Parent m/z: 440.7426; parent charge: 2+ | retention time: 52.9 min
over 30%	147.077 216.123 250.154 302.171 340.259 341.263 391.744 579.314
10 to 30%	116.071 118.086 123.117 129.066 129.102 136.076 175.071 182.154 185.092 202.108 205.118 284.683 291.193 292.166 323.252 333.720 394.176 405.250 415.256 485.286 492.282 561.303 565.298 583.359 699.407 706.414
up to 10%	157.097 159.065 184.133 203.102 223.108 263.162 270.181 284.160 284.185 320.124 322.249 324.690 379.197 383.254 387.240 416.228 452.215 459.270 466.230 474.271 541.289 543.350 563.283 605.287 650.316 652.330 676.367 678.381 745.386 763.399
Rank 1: SSYKIPSV
Certainty: 0.99
Elemental formula: C40H65N9O13
Calculated mass: 879.4702 Da
Precursor error: +0.5 ppm
Bond coverage: 6 of 7
Protein's organism: Homo sapiens
Measured neutral mass: 879.471 Da
Order taken from the database: none
Annotated peaks:
118.086	y1
136.076	immonium Y
147.077	a2
175.071	b2
205.118	y2
284.160	y3-H2O
302.171	y3
320.124	b3-H2O
379.197	int SYK
405.250	int YKI
415.256	y4
466.230	b4
492.282	int SYKI
543.350	y5
561.303	b5-H2O
579.314	b5
676.367	b6
706.414	y6
745.386	b7-H2O
763.399	b7

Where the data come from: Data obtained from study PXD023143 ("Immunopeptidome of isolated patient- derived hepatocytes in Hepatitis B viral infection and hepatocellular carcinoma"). The sample is from Homo sapiens. Was there a digestion step? No, the peptides were measured without protease treatment. Acquisition: HCD on Orbitrap Fusion Lumos.